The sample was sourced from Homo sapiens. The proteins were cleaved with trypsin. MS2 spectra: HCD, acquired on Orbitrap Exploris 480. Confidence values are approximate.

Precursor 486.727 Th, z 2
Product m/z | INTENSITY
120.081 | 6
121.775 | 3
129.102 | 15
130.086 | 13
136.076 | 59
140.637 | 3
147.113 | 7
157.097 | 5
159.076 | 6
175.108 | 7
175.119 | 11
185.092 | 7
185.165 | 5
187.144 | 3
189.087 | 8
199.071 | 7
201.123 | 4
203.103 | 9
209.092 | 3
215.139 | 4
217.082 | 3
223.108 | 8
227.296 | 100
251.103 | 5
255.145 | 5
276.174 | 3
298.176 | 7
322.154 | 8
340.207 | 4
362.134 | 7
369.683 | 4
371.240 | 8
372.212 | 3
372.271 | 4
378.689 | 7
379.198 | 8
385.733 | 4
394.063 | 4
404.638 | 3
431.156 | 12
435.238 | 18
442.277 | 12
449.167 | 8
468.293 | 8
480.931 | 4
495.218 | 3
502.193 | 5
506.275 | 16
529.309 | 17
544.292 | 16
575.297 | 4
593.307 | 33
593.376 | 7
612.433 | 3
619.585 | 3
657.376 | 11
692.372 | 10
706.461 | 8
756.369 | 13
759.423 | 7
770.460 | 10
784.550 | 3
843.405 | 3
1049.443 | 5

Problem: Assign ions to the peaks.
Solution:
136.076: Y immonium
175.119: y1+
189.087: a2+
199.071: b2-H2O+
217.082: b2+
322.154: y2+
362.134: b3-H2O+
369.683: y6-H2O++
371.240: y3-CH4SO+
378.689: y6++
435.238: y3+
442.277: y4-CH4SO+
449.167: b4-H2O+
506.275: y4+
529.309: y5-CH4SO+
575.297: y5-H2O+
593.307: y5+
692.372: y6-CH4SO+
756.369: y6+
843.405: y7+

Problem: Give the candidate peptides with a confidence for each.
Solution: ESYSALM(+15.99)R [almost certain]

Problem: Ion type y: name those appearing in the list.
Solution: y1, y2, y3, y4, y5, y6 and y7.